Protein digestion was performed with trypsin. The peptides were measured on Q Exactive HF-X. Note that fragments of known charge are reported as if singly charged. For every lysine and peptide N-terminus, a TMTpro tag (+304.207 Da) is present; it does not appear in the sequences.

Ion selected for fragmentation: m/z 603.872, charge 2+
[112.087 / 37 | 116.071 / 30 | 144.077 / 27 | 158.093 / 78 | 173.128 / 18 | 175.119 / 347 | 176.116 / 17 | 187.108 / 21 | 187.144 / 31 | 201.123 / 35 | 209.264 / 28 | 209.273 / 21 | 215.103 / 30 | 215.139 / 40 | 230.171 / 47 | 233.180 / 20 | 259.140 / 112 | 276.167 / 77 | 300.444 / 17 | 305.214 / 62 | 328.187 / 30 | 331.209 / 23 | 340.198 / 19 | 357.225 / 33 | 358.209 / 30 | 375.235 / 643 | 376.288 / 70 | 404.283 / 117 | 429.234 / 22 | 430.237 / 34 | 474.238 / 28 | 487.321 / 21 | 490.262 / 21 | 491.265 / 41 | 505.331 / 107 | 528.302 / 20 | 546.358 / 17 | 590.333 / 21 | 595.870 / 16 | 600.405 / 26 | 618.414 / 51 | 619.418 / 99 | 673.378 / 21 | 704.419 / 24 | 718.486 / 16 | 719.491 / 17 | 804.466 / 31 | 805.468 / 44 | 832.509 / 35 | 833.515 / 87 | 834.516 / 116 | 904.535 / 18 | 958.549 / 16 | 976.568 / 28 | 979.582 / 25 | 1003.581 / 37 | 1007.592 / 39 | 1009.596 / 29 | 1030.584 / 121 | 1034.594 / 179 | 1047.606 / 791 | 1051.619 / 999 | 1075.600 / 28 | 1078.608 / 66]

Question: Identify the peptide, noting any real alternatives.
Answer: VTLVDVTR
Match confidence: almost certain, 99%
Next best: none found

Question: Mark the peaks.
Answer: 175.119: y1, 276.167: y2, 375.235: y3, 490.262: y4, 404.283: b1, 505.331: b2, 618.414: b3, 832.509: b5, 158.093: y1-NH3, 259.140: y2-NH3, 357.225: y3-H2O, 358.209: y3-NH3, 487.321: b2-H2O, 600.405: b3-H2O, 376.288: a1, 328.187: internal LVD, 429.234: internal TLVD, 112.087: imm(R-NH3), 305.214: tag ion

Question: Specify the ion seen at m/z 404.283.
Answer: The ion b1 gives the peak at m/z 404.283; it corresponds to the first residue (V), charge 1+.

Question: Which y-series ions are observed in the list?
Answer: y1, y2, y3 and y4.